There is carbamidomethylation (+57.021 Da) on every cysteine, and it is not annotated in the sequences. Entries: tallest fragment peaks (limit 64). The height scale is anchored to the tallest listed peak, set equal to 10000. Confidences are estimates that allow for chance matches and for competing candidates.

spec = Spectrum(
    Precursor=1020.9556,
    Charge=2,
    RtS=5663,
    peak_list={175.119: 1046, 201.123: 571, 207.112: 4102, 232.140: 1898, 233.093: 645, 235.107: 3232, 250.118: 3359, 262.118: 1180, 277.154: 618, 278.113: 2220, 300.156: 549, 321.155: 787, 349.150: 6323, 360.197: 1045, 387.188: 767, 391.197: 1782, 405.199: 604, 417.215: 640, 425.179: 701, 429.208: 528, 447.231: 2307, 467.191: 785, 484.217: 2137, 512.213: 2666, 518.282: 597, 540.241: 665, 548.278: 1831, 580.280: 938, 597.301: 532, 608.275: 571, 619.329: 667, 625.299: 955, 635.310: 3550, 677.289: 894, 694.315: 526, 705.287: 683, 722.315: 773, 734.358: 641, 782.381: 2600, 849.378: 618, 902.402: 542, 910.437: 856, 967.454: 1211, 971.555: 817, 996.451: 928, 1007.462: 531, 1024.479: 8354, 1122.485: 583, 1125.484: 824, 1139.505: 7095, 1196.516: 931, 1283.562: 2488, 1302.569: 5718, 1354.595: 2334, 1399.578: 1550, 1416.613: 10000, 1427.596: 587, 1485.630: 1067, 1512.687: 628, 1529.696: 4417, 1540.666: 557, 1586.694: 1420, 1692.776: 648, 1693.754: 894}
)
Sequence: SFNYLNYDGGQFSTSQGR (high)
Modifications: none
Calculated monoisotopic mass: 2039.8973 Da
Protein: Methionine--tRNA ligase (metG, Q5LTL1)
Location: 336-353
Precursor neutral mass: 2039.897 Da
Residues the ladder does not order: S1-F2
What each peak is: 175.119 y1 +R, 232.140 y2 +G, 360.197 y3 +Q, 447.231 y4 +S, 548.278 y5 +T, 635.310 y6 +S, 782.381 y7 +F, 910.437 y8 +Q, 967.454 y9 +G, 1024.479 y10 +G, 1139.505 y11 +D, 1302.569 y12 +Y, 1416.613 y13 +N, 1529.696 y14 +L, 235.107 b2 +SF, 349.150 b3 +N, 512.213 b4 +Y, 625.299 b5 +L, 902.402 b7 +NY, 1122.485 y11-NH3, 1399.578 y13-NH3, 608.275 b5-NH3, 722.315 b6-NH3, 207.112 a2, 321.155 a3, 484.217 a4, 597.301 a5, 250.118 int(NY-CO), 262.118 int(FN), 277.154 int(YL), 278.113 int(NY), 391.197 int(NYL), 425.179 int(FNY)
Probably mixed in: DGVGGATMASAEFDDTIEEK, 2+, precursor 1021.95. Ions: 405.199 y3, 518.282 y4, 619.329 y5, 734.358 y6, 849.378 y7, 996.451 y8, 1283.562 y11, 1354.595 y12, 1485.630 y13, 1586.694 y14

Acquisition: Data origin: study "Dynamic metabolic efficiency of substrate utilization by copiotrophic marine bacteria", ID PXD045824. Species in the dataset: Alteromonas macleodii and Ruegeria pomeroyi DSS-3. Recorded for this sample: strain: DSS-3; material: cells; medium: acetate. Digestion was done with trypsin. MS/MS acquired on Orbitrap Fusion.